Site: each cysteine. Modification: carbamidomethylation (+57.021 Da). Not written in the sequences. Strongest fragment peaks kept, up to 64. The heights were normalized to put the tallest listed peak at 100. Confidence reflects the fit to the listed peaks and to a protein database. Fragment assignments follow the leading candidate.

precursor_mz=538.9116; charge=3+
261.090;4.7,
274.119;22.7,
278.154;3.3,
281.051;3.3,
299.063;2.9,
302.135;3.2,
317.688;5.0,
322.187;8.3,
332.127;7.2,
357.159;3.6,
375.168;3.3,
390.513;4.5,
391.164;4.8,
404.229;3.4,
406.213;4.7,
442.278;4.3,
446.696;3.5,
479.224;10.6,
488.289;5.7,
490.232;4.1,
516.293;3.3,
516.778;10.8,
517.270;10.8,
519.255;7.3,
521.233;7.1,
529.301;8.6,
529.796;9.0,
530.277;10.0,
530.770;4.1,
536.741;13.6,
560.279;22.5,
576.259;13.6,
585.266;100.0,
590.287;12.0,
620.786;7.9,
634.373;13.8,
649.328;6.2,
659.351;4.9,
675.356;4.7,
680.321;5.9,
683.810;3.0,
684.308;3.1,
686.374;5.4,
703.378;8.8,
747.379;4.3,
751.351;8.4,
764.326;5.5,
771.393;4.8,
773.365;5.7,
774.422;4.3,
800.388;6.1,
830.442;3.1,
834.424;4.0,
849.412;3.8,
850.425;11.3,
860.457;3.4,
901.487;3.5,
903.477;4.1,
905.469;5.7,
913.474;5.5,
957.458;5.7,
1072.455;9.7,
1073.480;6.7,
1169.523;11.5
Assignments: 278.154 y2 +MK, 406.213 y3 +Q, 521.233 y4 +D, 771.393 y6 +HI, 957.458 y8 +GE, 479.224 y8(2+), 1072.455 y9 +N(+0.98), 536.741 y9(2+), 1169.523 y10 +P, 585.266 y10(2+), 620.786 y11(2+) +A, 274.119 b2 +SW, 375.168 b3 +T, 576.259 y10-H2O(2+), 357.159 b3-H2O
Sequences that fit:
- SWTAPN(+0.98)GEHIDQMK: confident, 99%
Mods: deamidation on N6
Molecular formula: C69H103N19O24S
Calculated monoisotopic mass: 1613.7144 Da
Error: -0.9 ppm
Matched intensity: 42%
Bond coverage: 9 of 13
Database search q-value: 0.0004
Species: Myxococcus xanthus

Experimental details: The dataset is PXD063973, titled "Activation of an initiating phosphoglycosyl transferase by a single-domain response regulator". The material is from Myxococcus xanthus DK 1622. Conditions of this sample: strain: DK1622 background; material: cells. Protein cleavage by trypsin. Instrument: Orbitrap Exploris 480; fragmentation: HCD.